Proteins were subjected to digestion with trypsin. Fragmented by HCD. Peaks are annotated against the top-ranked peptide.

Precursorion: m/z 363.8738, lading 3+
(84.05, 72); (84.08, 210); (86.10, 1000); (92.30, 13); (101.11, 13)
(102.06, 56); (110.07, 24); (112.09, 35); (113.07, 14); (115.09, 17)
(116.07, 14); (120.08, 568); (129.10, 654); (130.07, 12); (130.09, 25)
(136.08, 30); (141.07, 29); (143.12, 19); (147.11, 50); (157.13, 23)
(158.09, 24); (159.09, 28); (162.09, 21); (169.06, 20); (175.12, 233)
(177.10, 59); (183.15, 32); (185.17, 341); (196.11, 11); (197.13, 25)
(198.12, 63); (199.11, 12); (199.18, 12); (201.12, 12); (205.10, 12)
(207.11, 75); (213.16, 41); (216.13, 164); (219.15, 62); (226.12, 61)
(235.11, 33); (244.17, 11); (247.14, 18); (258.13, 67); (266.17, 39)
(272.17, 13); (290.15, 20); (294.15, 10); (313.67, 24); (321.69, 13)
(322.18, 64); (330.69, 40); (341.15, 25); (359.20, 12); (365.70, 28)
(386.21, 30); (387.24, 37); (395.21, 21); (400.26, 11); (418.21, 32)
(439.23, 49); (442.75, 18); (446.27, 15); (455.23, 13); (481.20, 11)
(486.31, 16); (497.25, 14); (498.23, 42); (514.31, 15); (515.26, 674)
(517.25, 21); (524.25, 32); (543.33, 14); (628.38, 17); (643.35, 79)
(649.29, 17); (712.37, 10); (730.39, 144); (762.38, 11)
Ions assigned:
175.12 → y1
290.15 → y2
418.21 → y3
515.26 → y4
258.13 → y4++
643.35 → y5
322.18 → y5++
730.39 → y6
365.70 → y6++
439.23 → y7++
213.16 → b2
158.09 → y1-NH3
497.25 → y4-H2O
498.23 → y4-NH3
313.67 → y5-NH3++
712.37 → y6-H2O
185.17 → a2
198.12 → PQ-CO internal
207.11 → FS-CO internal
216.13 → SK internal
219.15 → VF-CO internal
226.12 → PQ internal
235.11 → FS internal
247.14 → VF internal
341.15 → PQD internal
84.05 → Q-NH3 immonium
84.08 → K-NH3 immonium
86.10 → L/I immonium
101.11 → K immonium
112.09 → R-NH3 immonium
120.08 → F immonium
Putative IDs:
- LVFSKPQDR (confidence 99%)
Molecular formula: C49H80N14O14; Monoisotopic mass: 1088.5978 Da; Precursor mass error: +1.6 ppm; Matched intensity: 72%; Precursor neutral mass: 1088.600 Da; Order taken from the database: L1-V2